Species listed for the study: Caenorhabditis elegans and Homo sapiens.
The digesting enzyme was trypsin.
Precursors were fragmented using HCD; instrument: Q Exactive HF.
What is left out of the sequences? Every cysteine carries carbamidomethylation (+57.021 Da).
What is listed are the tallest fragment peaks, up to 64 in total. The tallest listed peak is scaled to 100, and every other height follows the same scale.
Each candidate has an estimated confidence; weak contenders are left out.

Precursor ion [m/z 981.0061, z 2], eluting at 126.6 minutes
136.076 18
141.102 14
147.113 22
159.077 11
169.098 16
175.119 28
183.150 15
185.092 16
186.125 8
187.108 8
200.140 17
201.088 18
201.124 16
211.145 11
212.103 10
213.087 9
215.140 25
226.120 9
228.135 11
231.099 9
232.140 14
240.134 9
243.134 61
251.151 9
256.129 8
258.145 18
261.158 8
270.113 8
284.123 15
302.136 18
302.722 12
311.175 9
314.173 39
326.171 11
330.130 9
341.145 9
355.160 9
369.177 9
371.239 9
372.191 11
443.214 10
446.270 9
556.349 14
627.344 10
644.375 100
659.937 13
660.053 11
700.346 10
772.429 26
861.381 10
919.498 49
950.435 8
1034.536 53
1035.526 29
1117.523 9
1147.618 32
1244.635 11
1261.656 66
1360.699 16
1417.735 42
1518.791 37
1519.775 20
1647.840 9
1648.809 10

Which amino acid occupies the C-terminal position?
Arginine [R].

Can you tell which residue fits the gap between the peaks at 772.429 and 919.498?
gap=147.069; residue=phenylalanine (F); residue mass=147.068

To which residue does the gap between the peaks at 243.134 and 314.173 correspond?
With a residue mass of 71.037, alanine (A) matches the gap of 71.039.

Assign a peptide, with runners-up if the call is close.
LEAETGVNIDFQPTGTIR, probability 99%

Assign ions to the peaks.
159.077	internal TG
175.119	y1+
200.140	internal NI-CO
201.088	internal EA
213.087	internal ET-H2O
215.140	a2+
226.120	internal QP
228.135	internal NI
231.099	internal ET
240.134	internal TGV-H2O
243.134	b2+
256.129	internal PTG
258.145	internal TGV
284.123	internal AET-H2O
302.136	internal AET
314.173	b3+
330.130	internal EAE
371.239	y3-H2O+
372.191	internal TGVN
443.214	b4+
446.270	y4+
627.344	y6-NH3+
644.375	y6+
700.346	b7+
772.429	y7+
919.498	y8+
1034.536	y9+
1147.618	y10+
1244.635	y11-NH3+
1261.656	y11+
1360.699	y12+
1417.735	y13+
1518.791	y14+
1647.840	y15+

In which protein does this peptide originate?
Dimethylglycine dehydrogenase, mitochondrial (CELE_Y37E3.17, A0A486WWC6, Caenorhabditis elegans), residues 107 to 124.

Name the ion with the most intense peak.
The ion at m/z 644.375 is y6+, corresponding to the last 6 residues (PTGTIR), charge 1+.

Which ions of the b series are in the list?
b2, b3, b4 and b7.